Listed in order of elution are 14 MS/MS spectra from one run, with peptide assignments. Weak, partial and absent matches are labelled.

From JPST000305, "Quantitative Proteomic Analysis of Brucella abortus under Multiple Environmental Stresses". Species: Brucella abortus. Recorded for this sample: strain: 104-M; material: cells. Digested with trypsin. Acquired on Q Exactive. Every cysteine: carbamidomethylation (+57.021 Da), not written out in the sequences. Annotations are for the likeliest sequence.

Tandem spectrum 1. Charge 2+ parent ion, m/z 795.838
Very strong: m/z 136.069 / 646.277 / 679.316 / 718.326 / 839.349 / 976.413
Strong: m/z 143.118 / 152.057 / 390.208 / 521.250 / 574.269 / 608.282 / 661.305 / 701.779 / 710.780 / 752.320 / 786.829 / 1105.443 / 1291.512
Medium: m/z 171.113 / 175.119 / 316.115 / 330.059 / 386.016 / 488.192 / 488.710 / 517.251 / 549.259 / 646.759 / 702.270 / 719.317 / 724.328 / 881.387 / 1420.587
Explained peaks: 175.12 y1 +R, 390.21 y4 +SAG, 521.25 y5 +M, 608.28 y6 +S, 679.32 y7 +A, 839.35 y8 +C, 976.41 y9 +H, 488.71 y9++, 1105.44 y10 +E, 1291.51 y12 +GE, 710.78 y13++ +E, 171.11 b2 +GL, 752.32 b7, 661.31 y7-H2O, 701.78 y13-H2O++, 702.27 y13-NH3++, 143.12 a2, 724.33 a7, 786.83 precursor-H2O++, 316.12 internal EGE
Candidate sequences:
  GLEGEEHCASMSAGR (confident)
Elemental formula: C61H99N21O25S2
Monoisotopic mass: 1589.6562 Da
Explained intensity: 65%
Backbone bonds with an ion: 10 of 14
Source protein: Tryptophan synthase beta chain (trpB, Q57AF0)
Protein's organism: Brucella abortus
Neutral mass: 1589.661 Da
Order not fixed by the main ion series: G1-L2, G4-E5, S12-G14

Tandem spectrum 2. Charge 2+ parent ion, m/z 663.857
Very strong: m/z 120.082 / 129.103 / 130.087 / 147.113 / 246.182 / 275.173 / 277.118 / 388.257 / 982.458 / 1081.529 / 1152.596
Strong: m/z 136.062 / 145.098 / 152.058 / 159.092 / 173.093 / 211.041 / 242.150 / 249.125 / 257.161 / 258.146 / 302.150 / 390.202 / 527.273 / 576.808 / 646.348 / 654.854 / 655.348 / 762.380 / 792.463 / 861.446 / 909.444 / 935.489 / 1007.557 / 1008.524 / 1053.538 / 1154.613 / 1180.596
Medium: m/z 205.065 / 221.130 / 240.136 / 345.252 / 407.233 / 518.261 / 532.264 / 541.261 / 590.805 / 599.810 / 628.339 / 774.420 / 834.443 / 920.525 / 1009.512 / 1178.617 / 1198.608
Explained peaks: 147.11 y1 +K, 246.18 y2 +V, 345.25 y3 +V, 792.46 y7, 920.53 y8 +Q, 1007.56 y9 +S, 1154.61 y10 +F, 628.34 y11++ +T, 173.09 b2 +AT, 982.46 b9, 1081.53 b10 +V, 541.26 b10++, 1180.60 b11 +V, 590.81 b11++, 129.10 y1-H2O, 130.09 y1-NH3, 646.35 y6-H2O, 302.15 b3-H2O, 532.26 b10-H2O++, 145.10 a2, 1053.54 a10, 654.85 precursor-H2O++, 655.35 precursor-NH3++, 221.13 internal TF-CO, 249.13 internal TF, 257.16 internal QK, 518.26 internal PAE(+21.98)VV, 120.08 imm. F
Candidate sequences:
  ATFSQKPAEVVK and a sodium ion in place of a proton (+21.982 Da), position not fixed by the fragments (probable)
Source protein: Large ribosomal subunit protein uL13 (rplM, Q57DW1)
Protein's organism: Brucella abortus
Neutral mass: 1325.699 Da

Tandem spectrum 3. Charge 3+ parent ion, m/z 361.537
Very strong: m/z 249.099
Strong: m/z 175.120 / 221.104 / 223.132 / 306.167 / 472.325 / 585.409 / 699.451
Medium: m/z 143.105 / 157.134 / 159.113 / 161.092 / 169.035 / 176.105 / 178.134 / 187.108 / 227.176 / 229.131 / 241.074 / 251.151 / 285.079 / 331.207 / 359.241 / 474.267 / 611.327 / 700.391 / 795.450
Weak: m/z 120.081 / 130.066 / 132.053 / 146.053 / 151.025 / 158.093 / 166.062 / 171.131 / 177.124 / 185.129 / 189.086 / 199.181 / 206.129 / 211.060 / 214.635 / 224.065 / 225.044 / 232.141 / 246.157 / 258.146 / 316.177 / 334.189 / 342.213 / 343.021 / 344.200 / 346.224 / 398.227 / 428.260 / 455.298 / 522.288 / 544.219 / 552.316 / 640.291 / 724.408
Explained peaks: 175.12 y1 +R, 359.24 y3 +AI, 474.27 y4 +D, 611.33 y5 +H, 306.17 y5++, 724.41 y6 +I, 795.45 y7 +A, 398.23 y7++, 189.09 b2 +TS, 158.09 y1-NH3, 342.21 y3-NH3, 161.09 a2
Candidate sequences:
  TSVAIHDAIR (confident)
Elemental formula: C46H79N15O15
Monoisotopic mass: 1081.5880 Da
Explained intensity: 17%
Backbone bonds with an ion: 7 of 9
Source protein: 3-dehydroquinate dehydratase (aroQ, P0C101)
Protein's organism: Brucella abortus
Neutral mass: 1081.589 Da
Order not fixed by the main ion series: T1-S2, A8-I9

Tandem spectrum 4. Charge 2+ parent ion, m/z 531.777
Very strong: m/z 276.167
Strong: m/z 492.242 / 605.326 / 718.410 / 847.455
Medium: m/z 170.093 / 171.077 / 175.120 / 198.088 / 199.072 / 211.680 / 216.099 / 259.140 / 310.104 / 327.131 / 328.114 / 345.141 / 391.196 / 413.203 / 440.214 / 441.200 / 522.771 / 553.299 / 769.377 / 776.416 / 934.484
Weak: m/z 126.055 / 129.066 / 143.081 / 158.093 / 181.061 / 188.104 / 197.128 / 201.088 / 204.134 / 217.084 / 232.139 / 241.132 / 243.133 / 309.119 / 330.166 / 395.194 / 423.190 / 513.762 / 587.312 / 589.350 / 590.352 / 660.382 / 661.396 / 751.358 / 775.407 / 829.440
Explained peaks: 175.12 y1 +R, 276.17 y2 +T, 391.20 y3 +D, 492.24 y4 +T, 605.33 y5 +L, 718.41 y6 +L, 847.46 y7 +E, 934.48 y8 +S, 216.10 b2 +QS, 345.14 b3 +E, 158.09 y1-NH3, 259.14 y2-NH3, 587.31 y5-H2O, 829.44 y7-H2O, 198.09 b2-H2O, 199.07 b2-NH3, 327.13 b3-H2O, 328.11 b3-NH3, 440.21 b4-H2O, 441.20 b4-NH3, 553.30 b5-H2O, 769.38 b7-H2O, 188.10 a2, 522.77 precursor-H2O++, 217.08 internal SE, 243.13 internal EL, 330.17 internal SEL
Candidate sequences:
  QSELLTDTR (confident)
Elemental formula: C43H75N13O18
Monoisotopic mass: 1061.5353 Da
Explained intensity: 83%
Backbone bonds with an ion: 8 of 8
Source protein: Large ribosomal subunit assembly factor BipA (bipA, Q578Z6)
Protein's organism: Brucella abortus
Neutral mass: 1061.539 Da
Order not fixed by the main ion series: none

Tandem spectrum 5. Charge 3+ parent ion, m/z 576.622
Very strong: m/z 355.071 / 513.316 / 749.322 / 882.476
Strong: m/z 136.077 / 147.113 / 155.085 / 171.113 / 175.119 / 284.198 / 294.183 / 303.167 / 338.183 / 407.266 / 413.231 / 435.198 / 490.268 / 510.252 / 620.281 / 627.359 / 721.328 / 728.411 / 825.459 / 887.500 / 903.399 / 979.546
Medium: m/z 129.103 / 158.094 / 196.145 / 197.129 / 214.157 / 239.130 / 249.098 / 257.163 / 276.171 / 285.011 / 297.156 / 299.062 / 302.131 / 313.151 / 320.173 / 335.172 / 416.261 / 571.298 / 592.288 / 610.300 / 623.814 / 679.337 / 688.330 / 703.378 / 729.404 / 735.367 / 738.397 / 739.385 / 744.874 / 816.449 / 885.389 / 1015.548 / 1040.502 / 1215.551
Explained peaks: 175.12 y1 +R, 416.26 y4 +LGA, 513.32 y5 +P, 257.16 y5++, 627.36 y6 +N, 728.41 y7 +T, 825.46 y8 +P, 413.23 y8++, 882.48 y9 +G, 979.55 y10 +P, 490.27 y10++, 320.17 b2 +YR, 435.20 b3 +N(+0.98), 620.28 b5 +GQ, 749.32 b6 +E, 903.40 b8 +PG, 1215.55 b11 +PTN, 158.09 y1-NH3, 610.30 y12-NH3++, 302.13 b5-NH3++, 885.39 b8-H2O, 592.29 a5, 721.33 a6, 171.11 internal LG, 313.15 internal PTN, 136.08 imm. Y
Candidate sequences:
  YRN(+0.98)GQEPGPTNPLGAR (confident)
Elemental formula: C73H114N24O25
Monoisotopic mass: 1726.8387 Da
Explained intensity: 62%
Backbone bonds with an ion: 11 of 15
Source protein: Lipoprotein, hypothetical (BruAb1_0050, Q57FW6)
Protein's organism: Brucella abortus
Neutral mass: 1726.844 Da
Order not fixed by the main ion series: Y1-R2, G4-Q5, L13-A15

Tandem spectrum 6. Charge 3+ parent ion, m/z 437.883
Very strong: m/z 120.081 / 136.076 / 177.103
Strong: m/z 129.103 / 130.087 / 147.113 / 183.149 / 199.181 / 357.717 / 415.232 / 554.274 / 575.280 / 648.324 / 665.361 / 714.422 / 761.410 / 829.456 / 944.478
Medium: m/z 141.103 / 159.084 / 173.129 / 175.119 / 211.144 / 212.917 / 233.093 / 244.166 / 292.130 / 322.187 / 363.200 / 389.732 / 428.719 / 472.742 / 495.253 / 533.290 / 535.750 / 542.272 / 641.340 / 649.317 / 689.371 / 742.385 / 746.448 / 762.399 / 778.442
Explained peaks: 147.11 y1 +K, 714.42 y7, 357.72 y7++, 829.46 y8 +N(+0.98), 415.23 y8++, 944.48 y9 +D, 472.74 y9++, 554.27 y10++ +Y, 129.10 y1-H2O, 130.09 y1-NH3, 177.10 a2, 183.15 internal PL-CO, 211.14 internal PL, 120.08 imm. F, 136.08 imm. Y
Candidate sequences:
  GFYDN(+0.98)GRPLGSK (probable)
Elemental formula: C58H86N16O19
Monoisotopic mass: 1310.6255 Da
Explained intensity: 61%
Backbone bonds with an ion: 5 of 11
Source protein: Cyclic beta 1-2 glucan synthetase (BruAb1_0108, Q57FR0)
Protein's organism: Brucella abortus
Neutral mass: 1310.627 Da
Order not fixed by the main ion series: G1-F2, G6-S11

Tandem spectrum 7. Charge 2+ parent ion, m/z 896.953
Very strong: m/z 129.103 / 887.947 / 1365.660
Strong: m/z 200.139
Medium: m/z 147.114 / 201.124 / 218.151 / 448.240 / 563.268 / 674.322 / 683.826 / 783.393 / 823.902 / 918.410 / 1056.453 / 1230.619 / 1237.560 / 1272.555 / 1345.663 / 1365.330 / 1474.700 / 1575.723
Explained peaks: 147.11 y1 +K, 218.15 y2 +A, 448.24 y4 +ET, 563.27 y5 +D, 1365.66 y12, 1230.62 b11, 1345.66 b12 +D, 1474.70 b13 +E, 1575.72 b14 +T, 823.90 b15++ +A, 129.10 y1-H2O, 200.14 y2-H2O, 674.32 y12-H2O++, 201.12 a2, 887.95 precursor-H2O++
Candidate sequences:
  EVAKPNELVLDDETAK, carrying a sodium ion in place of a proton (+21.982 Da) at an undetermined site (possible)
Neutral mass: 1791.891 Da

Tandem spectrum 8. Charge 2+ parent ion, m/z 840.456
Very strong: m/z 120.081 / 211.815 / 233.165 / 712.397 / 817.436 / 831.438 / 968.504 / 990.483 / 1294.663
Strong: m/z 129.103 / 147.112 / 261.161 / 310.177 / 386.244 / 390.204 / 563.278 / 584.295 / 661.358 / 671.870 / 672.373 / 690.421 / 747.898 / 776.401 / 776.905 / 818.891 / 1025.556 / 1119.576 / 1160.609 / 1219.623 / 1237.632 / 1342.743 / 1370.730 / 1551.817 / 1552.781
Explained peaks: 147.11 y1 +K, 310.18 y2 +Y, 690.42 y6, 1025.56 y9 +VVD(+21.98), 1237.63 y11 +PD, 1294.66 y12 +G, 747.90 y14++ +TV, 1551.82 y15 +G, 776.40 y15++, 386.24 b4, 990.48 b10, 1160.61 b12 +IG, 1370.73 b14 +PL, 129.10 y1-H2O, 1219.62 y11-H2O, 1342.74 a14, 831.44 precursor-H2O++, 776.91 y15++ 13C
Candidate sequences:
  KGTVGPDVVDIGPLYK and a sodium ion in place of a proton (+21.982 Da), position not fixed by the fragments (probable)
Source protein: Citrate synthase (gltA, Q57CZ1)
Protein's organism: Brucella abortus
Neutral mass: 1678.897 Da

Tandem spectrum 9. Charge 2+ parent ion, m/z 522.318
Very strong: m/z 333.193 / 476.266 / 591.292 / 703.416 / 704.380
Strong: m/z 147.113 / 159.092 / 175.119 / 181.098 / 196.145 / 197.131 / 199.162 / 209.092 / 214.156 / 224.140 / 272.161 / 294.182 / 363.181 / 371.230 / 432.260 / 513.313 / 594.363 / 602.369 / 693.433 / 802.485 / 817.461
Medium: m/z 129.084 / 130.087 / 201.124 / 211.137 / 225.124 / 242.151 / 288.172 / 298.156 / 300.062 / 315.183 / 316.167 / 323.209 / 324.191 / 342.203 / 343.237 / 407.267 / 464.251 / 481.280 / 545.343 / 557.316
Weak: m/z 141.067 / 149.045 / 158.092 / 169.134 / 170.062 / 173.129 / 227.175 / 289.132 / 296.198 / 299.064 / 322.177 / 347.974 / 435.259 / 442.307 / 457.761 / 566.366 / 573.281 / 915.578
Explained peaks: 147.11 y1 +K, 333.19 y2 +W, 432.26 y3 +V, 545.34 y4 +L, 602.37 y5 +G, 703.42 y6 +T, 802.49 y7 +V, 915.58 y8 +L, 242.15 b2 +QL, 130.09 y1-NH3, 315.18 y2-H2O, 316.17 y2-NH3, 224.14 b2-H2O, 225.12 b2-NH3, 323.21 b3-H2O, 324.19 b3-NH3, 481.28 b5-H2O, 594.36 b6-H2O, 693.43 b7-H2O, 214.16 a2, 513.31 precursor-H2O++, 173.13 internal VT-CO, 201.12 internal VT, 272.16 internal TGL, 371.23 internal LVTG, 159.09 imm. W
Candidate sequences:
  QLVTGLVWK (confident)
Elemental formula: C50H82N12O12
Monoisotopic mass: 1042.6175 Da
Explained intensity: 45%
Backbone bonds with an ion: 8 of 8
Source protein: S-(hydroxymethyl)glutathione dehydrogenase (BruAb1_0127, Q57FP2)
Protein's organism: Brucella abortus
Neutral mass: 1042.621 Da
Order not fixed by the main ion series: none

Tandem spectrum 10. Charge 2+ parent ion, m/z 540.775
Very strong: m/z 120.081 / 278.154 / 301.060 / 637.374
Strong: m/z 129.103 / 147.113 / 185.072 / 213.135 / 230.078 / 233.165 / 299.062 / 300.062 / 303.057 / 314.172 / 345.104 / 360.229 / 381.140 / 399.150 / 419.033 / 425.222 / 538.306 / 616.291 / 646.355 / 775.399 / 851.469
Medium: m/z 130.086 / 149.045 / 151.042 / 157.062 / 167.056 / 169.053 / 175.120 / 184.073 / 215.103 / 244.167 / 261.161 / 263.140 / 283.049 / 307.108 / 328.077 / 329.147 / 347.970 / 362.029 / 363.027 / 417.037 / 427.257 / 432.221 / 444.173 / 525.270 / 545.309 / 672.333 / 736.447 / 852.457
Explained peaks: 147.11 y1 +K, 278.15 y2 +M, 425.22 y3 +F, 538.31 y4 +L, 637.37 y5 +V, 736.45 y6 +V, 851.47 y7 +D, 230.08 b2 +N(+0.98)N, 345.10 b3 +D, 444.17 b4 +V, 129.10 y1-H2O, 130.09 y1-NH3, 328.08 b3-NH3, 215.10 internal DV, 233.17 internal LF-CO, 261.16 internal LF, 314.17 internal DVV, 329.15 internal NDV, 360.23 internal VLF, 427.26 internal DVVL, 120.08 imm. F
Candidate sequences:
  N(+0.98)NDVVLFMK (possible)
  NN(+0.98)DVVLFMK (possible)
The doubt is over which residue is modified.
Source protein: Glutaredoxin (BruAb1_0848, Q57DS0)
Protein's organism: Brucella abortus
Neutral mass: 1079.535 Da

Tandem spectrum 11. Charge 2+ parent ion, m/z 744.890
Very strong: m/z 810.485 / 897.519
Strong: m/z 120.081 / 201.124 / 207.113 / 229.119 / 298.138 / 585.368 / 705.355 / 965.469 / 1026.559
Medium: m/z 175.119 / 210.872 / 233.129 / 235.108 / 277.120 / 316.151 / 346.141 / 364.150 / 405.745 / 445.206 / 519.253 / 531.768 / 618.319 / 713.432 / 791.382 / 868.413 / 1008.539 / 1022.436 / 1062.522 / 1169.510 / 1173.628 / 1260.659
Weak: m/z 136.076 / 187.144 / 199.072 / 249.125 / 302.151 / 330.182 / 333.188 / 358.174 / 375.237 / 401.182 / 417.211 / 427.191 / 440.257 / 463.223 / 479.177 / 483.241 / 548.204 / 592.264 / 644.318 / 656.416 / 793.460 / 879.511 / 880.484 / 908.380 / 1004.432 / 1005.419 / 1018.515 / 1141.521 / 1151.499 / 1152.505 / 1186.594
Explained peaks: 175.12 y1 +R, 375.24 y3 +SL, 585.37 y5 +PL, 656.42 y6 +A, 713.43 y7 +G, 810.49 y8 +P, 405.75 y8++, 897.52 y9 +S, 1026.56 y10 +E, 1173.63 y11 +F, 1260.66 y12 +S, 229.12 b2 +DL, 316.15 b3 +S, 463.22 b4 +F, 592.26 b5 +E, 793.46 y8-NH3, 879.51 y9-H2O, 880.48 y9-NH3, 440.26 y9-H2O++, 298.14 b3-H2O, 445.21 b4-H2O, 201.12 a2, 207.11 internal SF-CO, 235.11 internal SF, 249.13 internal FE-CO, 277.12 internal FE, 346.14 internal SFE-H2O, 364.15 internal SFE, 120.08 imm. F
Candidate sequences:
  DLSFESPGAPLSLR (confident)
Elemental formula: C66H105N17O22
Monoisotopic mass: 1487.7620 Da
Explained intensity: 73%
Backbone bonds with an ion: 10 of 13
Source protein: Protein-export protein SecB (secB, P0C125)
Protein's organism: Brucella abortus
Neutral mass: 1487.765 Da
Order not fixed by the main ion series: D1-L2, P10-L11, S12-L13

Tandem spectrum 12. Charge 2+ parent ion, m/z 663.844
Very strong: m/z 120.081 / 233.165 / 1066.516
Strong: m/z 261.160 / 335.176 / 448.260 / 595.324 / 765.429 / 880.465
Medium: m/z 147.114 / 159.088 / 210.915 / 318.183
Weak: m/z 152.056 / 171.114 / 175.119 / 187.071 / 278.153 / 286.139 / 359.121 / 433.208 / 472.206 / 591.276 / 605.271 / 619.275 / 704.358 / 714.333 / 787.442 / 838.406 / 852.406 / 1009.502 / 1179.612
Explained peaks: 147.11 y1 +K, 278.15 y2 +M, 335.18 y3 +G, 448.26 y4 +I, 595.32 y5 +F, 765.43 y7 +GI, 880.47 y8 +N(+0.98), 1009.50 y9 +E, 1066.52 y10 +G, 1179.61 y11 +I, 261.16 b2 +FI, 318.18 b3 +G, 619.28 b6 +EN(+0.98)G, 233.17 a2, 591.28 a6, 171.11 internal IG, 187.07 internal GE, 286.14 internal N(+0.98)GI, 359.12 internal GEN(+0.98)G, 433.21 internal N(+0.98)GIF, 120.08 imm. F
Candidate sequences:
  FIGEN(+0.98)GIFIGMK (confident)
Elemental formula: C62H95N13O17S
Monoisotopic mass: 1325.6690 Da
Explained intensity: 91%
Backbone bonds with an ion: 11 of 11
Source protein: Transketolase (tkt, Q57BF3)
Protein's organism: Brucella abortus
Neutral mass: 1325.673 Da
Order not fixed by the main ion series: none

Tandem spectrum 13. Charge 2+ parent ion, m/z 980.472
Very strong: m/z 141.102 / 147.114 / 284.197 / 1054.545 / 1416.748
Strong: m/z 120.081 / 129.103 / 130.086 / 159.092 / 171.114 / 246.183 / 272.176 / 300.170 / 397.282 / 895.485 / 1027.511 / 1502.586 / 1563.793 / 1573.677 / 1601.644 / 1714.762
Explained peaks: 147.11 y1 +K, 246.18 y2 +V, 1054.55 y9, 1502.59 b14, 1601.64 b15 +V, 1714.76 b16 +L, 129.10 y1-H2O, 130.09 y1-NH3, 1573.68 a15, 120.08 imm. F
Candidate sequences:
  GDDTFEAGIPESFNVLVK + a sodium ion in place of a proton (+21.982 Da) (site open) (possible)
Neutral mass: 1958.929 Da

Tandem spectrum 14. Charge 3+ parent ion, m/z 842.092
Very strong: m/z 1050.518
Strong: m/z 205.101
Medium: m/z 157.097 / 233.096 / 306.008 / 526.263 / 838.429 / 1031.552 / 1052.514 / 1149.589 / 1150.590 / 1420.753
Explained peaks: 838.43 y8, 1050.52 y10 +PD, 1149.59 y11 +V, 1420.75 y14 +TGL, 233.10 b2 +TM, 205.10 a2, 1150.59 y11 13C
Candidate sequences:
  TMVEMAAIANATGLVPDIAGMHGPR isolated at M+1 (possible)
Neutral mass: 2523.254 Da (M+1 peak)